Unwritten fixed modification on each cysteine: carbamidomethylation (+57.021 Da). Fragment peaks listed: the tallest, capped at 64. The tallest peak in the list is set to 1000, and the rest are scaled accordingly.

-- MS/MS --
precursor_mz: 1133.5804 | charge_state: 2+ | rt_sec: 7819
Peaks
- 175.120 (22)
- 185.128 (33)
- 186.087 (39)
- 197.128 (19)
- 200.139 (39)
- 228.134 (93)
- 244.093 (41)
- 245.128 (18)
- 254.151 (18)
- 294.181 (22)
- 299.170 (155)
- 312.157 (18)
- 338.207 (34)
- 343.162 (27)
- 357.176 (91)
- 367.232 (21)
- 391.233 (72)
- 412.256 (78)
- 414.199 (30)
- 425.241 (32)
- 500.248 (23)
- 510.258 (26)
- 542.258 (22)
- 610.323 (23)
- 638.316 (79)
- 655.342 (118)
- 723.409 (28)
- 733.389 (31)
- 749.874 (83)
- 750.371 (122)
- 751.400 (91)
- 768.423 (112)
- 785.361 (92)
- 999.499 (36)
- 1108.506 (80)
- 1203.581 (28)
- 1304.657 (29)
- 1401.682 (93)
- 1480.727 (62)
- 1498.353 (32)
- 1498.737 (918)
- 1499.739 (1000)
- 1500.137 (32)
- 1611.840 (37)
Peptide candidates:
1. LANLDQLPPTGFTISCFPFK	secure, 99%
Modifications: only the fixed ones; Molecular formula: C106H160N24O29S; Precursor mass error: -1.8 ppm; Matched intensity: 89%; Bonds covered: 11 of 19; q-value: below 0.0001; Source protein: Cyclase, putative (SPO0835, Q5LV67); Location: 228-247; Taxon: Ruegeria pomeroyi; Residues whose order the peaks leave open: L1-A2, D5-Q6, P9-T10, G11-F12, T13-I14, S15-F17, F19-K20
Labelled peaks: 185.13 = b2, 186.09 = AN internal, 200.14 = NL-CO internal, 228.13 = NL internal, 244.09 = DQ internal, 245.13 = FP internal, 294.18 = y2, 299.17 = b3, 343.16 = NLD internal, 357.18 = LDQ internal, 391.23 = y3, 412.26 = b4, 414.20 = ANLD internal, 500.25 = PPTGF internal, 510.26 = b5-NH3, 638.32 = b6-NH3, 655.34 = b6, 749.87 = y13++, 750.37 = y13++ 13C, 751.40 = b7-NH3, 768.42 = b7, 785.36 = y6, 999.50 = y8, 1203.58 = y10, 1401.68 = y12, 1480.73 = y13-H2O, 1498.74 = y13, 1499.74 = y13 13C, 1611.84 = y14

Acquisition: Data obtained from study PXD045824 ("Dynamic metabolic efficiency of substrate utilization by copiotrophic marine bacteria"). The study's record names Alteromonas macleodii and Ruegeria pomeroyi DSS-3. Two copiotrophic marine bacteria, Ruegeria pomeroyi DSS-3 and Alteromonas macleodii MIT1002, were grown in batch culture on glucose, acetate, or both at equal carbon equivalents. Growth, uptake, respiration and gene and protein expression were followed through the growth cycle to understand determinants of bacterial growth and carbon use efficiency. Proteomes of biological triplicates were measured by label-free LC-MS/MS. Conditions of this sample: strain: DSS-3; material: cells; medium: acetate. Peptides were produced with trypsin as the protease. What were the spectra measured on? Orbitrap Fusion.